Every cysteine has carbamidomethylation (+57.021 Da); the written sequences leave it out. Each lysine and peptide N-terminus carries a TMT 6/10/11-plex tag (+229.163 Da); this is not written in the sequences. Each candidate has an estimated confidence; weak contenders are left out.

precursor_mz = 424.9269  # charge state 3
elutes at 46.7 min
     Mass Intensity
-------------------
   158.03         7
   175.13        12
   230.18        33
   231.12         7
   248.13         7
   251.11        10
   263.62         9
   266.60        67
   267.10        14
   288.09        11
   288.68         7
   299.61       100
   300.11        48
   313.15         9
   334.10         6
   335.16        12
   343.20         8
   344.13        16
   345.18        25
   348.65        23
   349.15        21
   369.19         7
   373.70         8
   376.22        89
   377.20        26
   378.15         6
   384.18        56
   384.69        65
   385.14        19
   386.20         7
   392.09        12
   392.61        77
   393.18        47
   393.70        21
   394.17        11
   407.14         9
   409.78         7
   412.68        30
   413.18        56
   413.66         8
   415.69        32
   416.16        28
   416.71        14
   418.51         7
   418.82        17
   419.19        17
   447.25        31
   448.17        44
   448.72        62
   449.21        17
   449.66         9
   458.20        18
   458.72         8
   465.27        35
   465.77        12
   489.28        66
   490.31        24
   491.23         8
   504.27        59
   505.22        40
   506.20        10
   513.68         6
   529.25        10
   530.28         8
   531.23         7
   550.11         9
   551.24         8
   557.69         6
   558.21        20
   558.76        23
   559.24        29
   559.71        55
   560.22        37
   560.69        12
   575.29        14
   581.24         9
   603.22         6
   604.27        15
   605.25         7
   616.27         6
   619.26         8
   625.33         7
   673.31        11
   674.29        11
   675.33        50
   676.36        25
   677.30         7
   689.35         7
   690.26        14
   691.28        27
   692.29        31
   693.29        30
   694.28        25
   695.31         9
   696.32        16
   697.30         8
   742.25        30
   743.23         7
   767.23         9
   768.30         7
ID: DRPAVEK [probable, 95%]
Precursor mass error: -1.1 ppm | Cleavages seen: 6 of 6 | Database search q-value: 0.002 | Protein: Membrane metallo-endopeptidase-like 1 (MMEL1, Q495T6) | Neutral mass: 1271.759 Da
Peak annotations: {"b3++": 299.61, "y1": 376.22, "b5++": 384.69, "y4": 675.33, "y6++": 465.27, "y1 13C": 377.20, "b1": 345.18, "y4 13C": 676.36, "p-H2O+++": 419.19, "y3": 604.27, "b4++": 335.16, "b2++": 251.11, "b3-NH3": 581.24, "y3 13C": 605.25}

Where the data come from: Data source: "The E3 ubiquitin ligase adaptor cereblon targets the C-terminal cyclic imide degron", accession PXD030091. The study's record names Homo sapiens and Bos taurus. The protease here was trypsin. Spectra from Orbitrap Fusion Lumos, fragmentation method CID. Fragments were measured at unit resolution, so match them within 0.5 m/z.